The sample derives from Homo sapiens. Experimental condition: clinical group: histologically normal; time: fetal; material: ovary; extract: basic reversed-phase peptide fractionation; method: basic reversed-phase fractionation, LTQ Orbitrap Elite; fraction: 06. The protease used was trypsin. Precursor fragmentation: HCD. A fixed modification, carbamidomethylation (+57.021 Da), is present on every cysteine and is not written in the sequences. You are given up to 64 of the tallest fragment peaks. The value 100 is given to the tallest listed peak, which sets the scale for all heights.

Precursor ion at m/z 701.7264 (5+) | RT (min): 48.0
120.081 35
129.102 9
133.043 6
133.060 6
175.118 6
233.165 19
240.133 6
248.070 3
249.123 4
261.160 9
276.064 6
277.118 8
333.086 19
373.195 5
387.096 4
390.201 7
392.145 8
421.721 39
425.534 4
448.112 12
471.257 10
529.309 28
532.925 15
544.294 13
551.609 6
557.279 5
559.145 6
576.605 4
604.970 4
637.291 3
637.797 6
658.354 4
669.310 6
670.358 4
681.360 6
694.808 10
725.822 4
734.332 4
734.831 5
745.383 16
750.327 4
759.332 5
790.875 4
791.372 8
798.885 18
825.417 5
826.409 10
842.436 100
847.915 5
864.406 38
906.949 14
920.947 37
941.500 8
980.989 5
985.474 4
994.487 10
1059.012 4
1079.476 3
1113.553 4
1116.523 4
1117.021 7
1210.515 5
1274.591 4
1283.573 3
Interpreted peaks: 120.081 is imm(F); 133.043 is imm(C(cam)); 175.118 is y1; 233.165 is a2; 248.070 is internal-DC-CO; 249.123 is internal-FE-CO; 261.160 is b2; 276.064 is internal-DC; 277.118 is internal-FE; 333.086 is internal-DCG; 373.195 is y6^2; 390.201 is b3; 392.145 is internal-FED; 421.721 is y7^2; 448.112 is internal-DCGD; 471.257 is y8^2; 529.309 is y4; 532.925 is b13^3; 557.279 is y10^2; 576.605 is b14^3; 637.291 is y11^2; 658.354 is y5; 681.360 is b5; 694.808 is y12^2; 745.383 is y6; 750.327 is y13-H2O^2; 759.332 is y13^2; 798.885 is b13^2; 825.417 is y7-NH3; 842.436 is y7; 864.406 is b14^2; 920.947 is b15^2; 941.500 is y8; 985.474 is b16-H2O^2; 994.487 is b16^2; 1059.012 is b17^2; 1113.553 is y10; 1116.523 is b18^2; 1117.021 is b18^2 M+1
Match: FLEKYKDSAQRDDMIFEDCGDVPSEPKER [0.99]
PTMs: only the fixed ones | Molecular formula: C150H230N40O53S2 | Monoisotopic mass: 3503.5973 Da | Matched intensity: 78% | Bond coverage: 16 of 28 | Protein: Sodium/potassium-transporting ATPase subunit beta-1 (ATP1B1, P05026) | Position in protein: 108-136 | Species: Homo sapiens | Precursor neutral mass: 3503.596 Da | Order not shown by the fragments: F1-L2, K4-Y5, K6-D13, G20-D21, P26-E28